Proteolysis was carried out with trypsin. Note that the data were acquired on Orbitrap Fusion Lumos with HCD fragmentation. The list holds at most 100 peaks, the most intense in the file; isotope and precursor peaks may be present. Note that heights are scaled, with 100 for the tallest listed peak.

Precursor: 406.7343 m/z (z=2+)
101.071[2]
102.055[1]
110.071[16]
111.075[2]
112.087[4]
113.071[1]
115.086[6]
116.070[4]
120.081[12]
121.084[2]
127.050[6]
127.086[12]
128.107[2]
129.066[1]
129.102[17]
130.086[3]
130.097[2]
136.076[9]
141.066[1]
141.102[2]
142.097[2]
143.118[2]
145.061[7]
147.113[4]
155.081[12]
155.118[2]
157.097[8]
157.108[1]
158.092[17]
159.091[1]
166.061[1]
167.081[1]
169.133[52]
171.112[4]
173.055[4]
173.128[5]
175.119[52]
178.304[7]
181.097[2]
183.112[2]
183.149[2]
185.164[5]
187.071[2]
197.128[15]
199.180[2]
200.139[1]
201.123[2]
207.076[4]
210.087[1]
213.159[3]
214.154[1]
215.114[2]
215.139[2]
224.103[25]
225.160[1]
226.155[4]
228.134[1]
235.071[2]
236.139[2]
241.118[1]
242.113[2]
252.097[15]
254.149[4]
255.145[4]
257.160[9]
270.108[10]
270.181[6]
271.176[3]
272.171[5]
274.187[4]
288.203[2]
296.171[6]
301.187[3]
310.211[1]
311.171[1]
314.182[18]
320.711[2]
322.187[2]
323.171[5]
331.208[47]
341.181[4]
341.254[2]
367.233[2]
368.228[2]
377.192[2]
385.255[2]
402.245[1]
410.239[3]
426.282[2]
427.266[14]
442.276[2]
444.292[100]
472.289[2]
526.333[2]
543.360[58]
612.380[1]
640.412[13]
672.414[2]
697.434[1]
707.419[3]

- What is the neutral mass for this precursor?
  Taking the proton mass 1.00728 off the m/z and then multiplying by 2 gives 811.454 Da.

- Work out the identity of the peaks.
  y4 at 444.292; y5 at 543.360; PV-CO internal at 169.133; y1 at 175.119; y3 at 331.208; y3-NH3 at 314.182; y1-NH3 at 158.092; GV-CO internal at 129.102; PV internal at 197.128; b3-H2O at 252.097; y4-NH3 at 427.266; y6 at 640.412; GP internal at 155.081; GP-CO internal at 127.086; b3 at 270.108; y2-NH3 at 257.160; GV internal at 157.097; a2 at 145.061; VIG internal at 270.181; VI-CO internal at 185.164; GPV internal at 254.149; y2 at 274.187; IG internal at 171.112; Imm-R-NH3 at 112.087; b2 at 173.055; VI internal at 213.159; y5-NH3 at 526.333; IG-CO internal at 143.118; GPVI internal at 367.233; y4-H2O at 426.282; y6^2 at 320.711; a3 at 242.113; y7 at 697.434; y1-H2O at 157.108; PVI internal at 310.211

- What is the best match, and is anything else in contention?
  DGPVIGVR
Chance of being right: 99%

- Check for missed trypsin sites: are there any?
  Count: 0.

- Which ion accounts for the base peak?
  The identity of the m/z 444.292 peak is y4: the last 4 residues (IGVR), charge 1+.

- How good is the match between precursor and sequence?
  The deviation from the calculated m/z of 406.7349 is -1.4 ppm.